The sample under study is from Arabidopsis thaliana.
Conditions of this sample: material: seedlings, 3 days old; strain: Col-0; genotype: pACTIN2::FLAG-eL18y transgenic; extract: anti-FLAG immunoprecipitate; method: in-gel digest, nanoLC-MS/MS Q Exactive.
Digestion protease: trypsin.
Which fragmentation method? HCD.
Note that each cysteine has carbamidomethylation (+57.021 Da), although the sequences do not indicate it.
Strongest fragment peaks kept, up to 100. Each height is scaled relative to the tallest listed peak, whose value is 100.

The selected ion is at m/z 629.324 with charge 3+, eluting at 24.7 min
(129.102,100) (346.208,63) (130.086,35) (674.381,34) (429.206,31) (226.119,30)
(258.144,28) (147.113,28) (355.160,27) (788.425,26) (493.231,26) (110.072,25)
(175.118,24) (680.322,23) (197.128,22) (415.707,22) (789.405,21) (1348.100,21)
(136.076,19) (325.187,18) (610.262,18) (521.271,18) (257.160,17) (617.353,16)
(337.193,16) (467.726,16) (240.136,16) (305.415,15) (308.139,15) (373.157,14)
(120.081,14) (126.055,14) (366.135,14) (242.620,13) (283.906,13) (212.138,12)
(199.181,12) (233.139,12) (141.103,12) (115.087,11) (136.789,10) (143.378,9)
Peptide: KAHM(ox)MEIQINGGTIAQK
Confidence: 70%
Close rivals: KAHMM(ox)EIQINGGTIAQK (prob. 25%)
The peaks do not settle the modification site.
Marked peaks (top candidate): 110.072: Imm-H, 129.102: y1-H2O, 130.086: y1-NH3, 147.113: y1, 242.620: b4++, 257.160: y2-H2O, 258.144: y2-NH3, 308.139: b5++, 337.193: b3, 346.208: y3, 429.206: b7++, 493.231: b8++, 617.353: y6, 674.381: y7, 788.425: y8